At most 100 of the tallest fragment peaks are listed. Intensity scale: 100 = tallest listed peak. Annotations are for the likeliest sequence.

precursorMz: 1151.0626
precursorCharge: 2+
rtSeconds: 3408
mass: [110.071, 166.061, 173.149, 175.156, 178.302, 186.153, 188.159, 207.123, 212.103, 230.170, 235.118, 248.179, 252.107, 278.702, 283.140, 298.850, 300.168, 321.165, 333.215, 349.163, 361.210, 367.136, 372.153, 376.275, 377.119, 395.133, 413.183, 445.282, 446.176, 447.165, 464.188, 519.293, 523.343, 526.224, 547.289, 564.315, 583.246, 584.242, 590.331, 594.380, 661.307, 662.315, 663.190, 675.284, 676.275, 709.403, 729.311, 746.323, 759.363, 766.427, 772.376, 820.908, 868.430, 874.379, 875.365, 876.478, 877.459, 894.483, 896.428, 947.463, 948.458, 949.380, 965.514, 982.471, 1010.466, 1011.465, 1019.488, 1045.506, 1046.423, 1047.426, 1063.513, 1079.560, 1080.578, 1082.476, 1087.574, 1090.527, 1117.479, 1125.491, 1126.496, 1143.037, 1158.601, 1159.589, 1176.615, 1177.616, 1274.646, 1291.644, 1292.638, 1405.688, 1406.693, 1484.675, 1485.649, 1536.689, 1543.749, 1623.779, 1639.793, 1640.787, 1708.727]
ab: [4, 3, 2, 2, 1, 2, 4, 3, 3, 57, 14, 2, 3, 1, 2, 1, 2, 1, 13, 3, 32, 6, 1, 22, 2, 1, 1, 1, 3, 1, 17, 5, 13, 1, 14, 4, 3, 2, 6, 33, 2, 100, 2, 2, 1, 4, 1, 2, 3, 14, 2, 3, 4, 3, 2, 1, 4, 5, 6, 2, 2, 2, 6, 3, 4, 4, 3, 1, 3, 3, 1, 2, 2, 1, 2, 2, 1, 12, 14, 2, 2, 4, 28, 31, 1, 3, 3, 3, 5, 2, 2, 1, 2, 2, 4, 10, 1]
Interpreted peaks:
b3: 662.315
tag ion: 230.170
y3: 594.380
b1: 361.210
y9 isotope: 1177.616
y9: 1176.615
y1: 376.275
int DPHN: 464.188
b7 isotope: 1126.496
int PH: 235.118
y5: 766.427
b2: 547.289
y2: 523.343
a1: 333.215
b7: 1125.491
int HND: 367.136
y7: 965.514
b5: 896.428
a2: 519.293
y6: 894.483
y11 isotope: 1406.693
a5: 868.430
b6 isotope: 1011.465
b6: 1010.466
H immonium: 110.071
y13: 1639.793
y6-NH3: 877.459
y9-NH3: 1159.589
y4: 709.403
int PH-CO: 207.123
y10 isotope: 1292.638
int HN: 252.107
y11: 1405.688
int PNAQGD: 583.246
int PN: 212.103
b4: 759.363
y10: 1291.644
int PHN: 349.163
a6: 982.471
int PNA: 283.140
y8: 1079.560
y9-H2O: 1158.601
int PHNDPN: 675.284
y6-H2O: 876.478
int AQGD: 372.153
Proposed peptides:
- (tmt)-MWDPHNDPNAQGDAFK(tmt) - almost certain, 99%
PTMs: a TMT 6/10/11-plex tag on the N-terminus and a TMT 6/10/11-plex tag on K16
Calculated mass: 2300.1050 Da
Share of listed intensity explained: 82%
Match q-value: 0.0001

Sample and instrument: The study covers Homo sapiens and Mus musculus. Conditions of this sample: method: TMT isobaric labelling, high pH reversed-phase fractionation, nanoLC-MS/MS DDA; fraction: fraction 11. Digestion protease: trypsin. Fragmentation used: HCD.